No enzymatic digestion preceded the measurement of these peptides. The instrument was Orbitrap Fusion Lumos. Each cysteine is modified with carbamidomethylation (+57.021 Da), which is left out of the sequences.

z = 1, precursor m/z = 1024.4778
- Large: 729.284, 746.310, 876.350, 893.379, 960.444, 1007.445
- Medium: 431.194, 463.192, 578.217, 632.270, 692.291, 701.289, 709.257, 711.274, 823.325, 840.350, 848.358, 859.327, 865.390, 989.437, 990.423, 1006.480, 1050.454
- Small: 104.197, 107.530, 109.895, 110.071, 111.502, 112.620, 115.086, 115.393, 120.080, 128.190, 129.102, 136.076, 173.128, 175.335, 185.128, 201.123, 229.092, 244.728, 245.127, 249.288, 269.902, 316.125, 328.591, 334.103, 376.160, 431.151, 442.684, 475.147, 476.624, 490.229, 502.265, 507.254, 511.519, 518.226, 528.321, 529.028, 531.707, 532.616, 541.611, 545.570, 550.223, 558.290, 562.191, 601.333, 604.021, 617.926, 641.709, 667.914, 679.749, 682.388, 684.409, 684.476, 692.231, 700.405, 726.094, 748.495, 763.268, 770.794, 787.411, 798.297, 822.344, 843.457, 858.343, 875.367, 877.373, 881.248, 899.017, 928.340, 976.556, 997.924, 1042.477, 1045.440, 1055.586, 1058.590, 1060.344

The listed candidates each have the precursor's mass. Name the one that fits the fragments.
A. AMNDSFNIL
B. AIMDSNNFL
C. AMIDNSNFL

AIMDSNNFL, choice B. The counts of b and y ions that match are 1 for A, 8 for B and 4 for C.

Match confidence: almost certain, 99%
Peak annotations: 893.379 = b8; 876.350 = b8-NH3; 1007.445 = parent-NH3; 746.310 = b7; 729.284 = b7-NH3; 840.350 = y7; 632.270 = b6; 865.390 = a8; 823.325 = y7-NH3; 431.194 = b4; 692.291 = y6-NH3; 463.192 = SNNF internal; 518.226 = b5; 431.151 = DSNN internal; 875.367 = b8-H2O; 822.344 = y7-H2O; 507.254 = y4; 376.160 = NNF internal; 120.080 = immonium F; 490.229 = y4-NH3; 229.092 = NN internal; 185.128 = b2; 316.125 = SNN internal; 334.103 = MDS internal